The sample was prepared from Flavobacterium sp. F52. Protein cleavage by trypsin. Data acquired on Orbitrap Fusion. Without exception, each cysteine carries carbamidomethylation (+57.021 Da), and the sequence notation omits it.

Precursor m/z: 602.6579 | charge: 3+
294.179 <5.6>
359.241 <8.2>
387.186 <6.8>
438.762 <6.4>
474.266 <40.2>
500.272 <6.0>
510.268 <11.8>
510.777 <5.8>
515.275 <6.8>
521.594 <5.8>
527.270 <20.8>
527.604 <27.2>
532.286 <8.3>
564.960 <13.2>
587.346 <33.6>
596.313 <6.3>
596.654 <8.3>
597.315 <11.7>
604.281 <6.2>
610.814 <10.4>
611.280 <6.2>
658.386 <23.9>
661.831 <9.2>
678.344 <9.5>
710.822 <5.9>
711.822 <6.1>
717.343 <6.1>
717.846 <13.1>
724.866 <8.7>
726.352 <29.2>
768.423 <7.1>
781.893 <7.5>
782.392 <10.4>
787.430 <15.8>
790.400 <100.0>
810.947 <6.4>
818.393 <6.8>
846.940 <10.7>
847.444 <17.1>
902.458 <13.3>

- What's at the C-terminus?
  R = arginine.

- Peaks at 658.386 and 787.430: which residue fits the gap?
  Measured gap 129.044 versus residue mass 129.043: a match to glutamate (E).

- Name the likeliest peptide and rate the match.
  LIKEEKYDEALDIAR [confident]

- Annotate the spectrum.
  359.241 y3, 474.266 y4, 587.346 y5, 294.179 y5++, 658.386 y6, 787.430 y7, 902.458 y8, 597.315 y10++, 661.831 y11++, 726.352 y12++, 790.400 y13++, 527.270 y13+++, 846.940 y14++, 564.960 y14+++, 510.268 b8++, 717.343 y12-H2O++, 717.846 y12-NH3++, 781.893 y13-NH3++, 596.654 parent-H2O+++, 387.186 internal KEE, 500.272 internal IKEE, 527.604 y13+++ M+1, 782.392 y13-NH3++ M+1, 847.444 y14++ M+1